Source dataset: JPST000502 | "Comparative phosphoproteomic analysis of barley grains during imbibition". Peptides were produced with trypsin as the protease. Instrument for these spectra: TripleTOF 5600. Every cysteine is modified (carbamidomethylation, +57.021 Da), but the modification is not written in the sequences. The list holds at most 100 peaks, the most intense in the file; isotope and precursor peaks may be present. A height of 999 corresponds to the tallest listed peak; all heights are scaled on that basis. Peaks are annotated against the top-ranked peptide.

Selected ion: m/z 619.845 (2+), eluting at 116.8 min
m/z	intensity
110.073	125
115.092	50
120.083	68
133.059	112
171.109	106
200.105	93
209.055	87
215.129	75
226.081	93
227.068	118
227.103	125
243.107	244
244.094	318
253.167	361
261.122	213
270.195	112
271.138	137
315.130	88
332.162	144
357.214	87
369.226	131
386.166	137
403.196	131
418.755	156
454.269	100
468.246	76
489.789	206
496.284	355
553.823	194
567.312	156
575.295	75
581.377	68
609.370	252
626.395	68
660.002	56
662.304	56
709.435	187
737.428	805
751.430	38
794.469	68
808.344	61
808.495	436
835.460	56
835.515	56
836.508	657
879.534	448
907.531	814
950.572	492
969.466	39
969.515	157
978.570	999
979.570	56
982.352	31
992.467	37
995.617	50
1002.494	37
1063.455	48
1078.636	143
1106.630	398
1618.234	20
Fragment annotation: 133.059 [y(1) +N] | 261.122 [y(2) +Q] | 332.162 [y(3) +A] | 403.196 [y(4) +A] | 969.515 [y(9)] | 270.195 [b(2) +LR] | 496.284 [b(4) +PE] | 609.370 [b(5) +I] | 737.428 [b(6) +Q] | 369.226 [b(6) 2+] | 836.508 [b(7) +V] | 418.755 [b(7) 2+] | 907.531 [b(8) +A] | 454.269 [b(8) 2+] | 978.570 [b(9) +A] | 489.789 [b(9) 2+] | 1106.630 [b(10) +Q] | 553.823 [b(10) 2+] | 243.107 [y(2)-H2O] | 244.094 [y(2)-NH3] | 315.130 [y(3)-NH3] | 386.166 [y(4)-NH3] | 253.167 [b(2)-NH3] | 581.377 [a(5)] | 709.435 [a(6)] | 1078.636 [a(10)] | 200.105 [internal AQ] | 227.103 [internal PE] | 468.246 [internal PEIQ] | 567.312 [internal PEIQV] | 979.570 [b(9) M+1]
Proposed peptides: {"LRPEIQVAAQN": "99%"}
Modified residues: none
Molecular formula: C53H91N17O17
Bond coverage: 8 of 10
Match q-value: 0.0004
Neutral mass: 1237.675 Da
Specificity: one end was not made by the enzyme
Residues the ladder does not order: L1-R2, P3-E4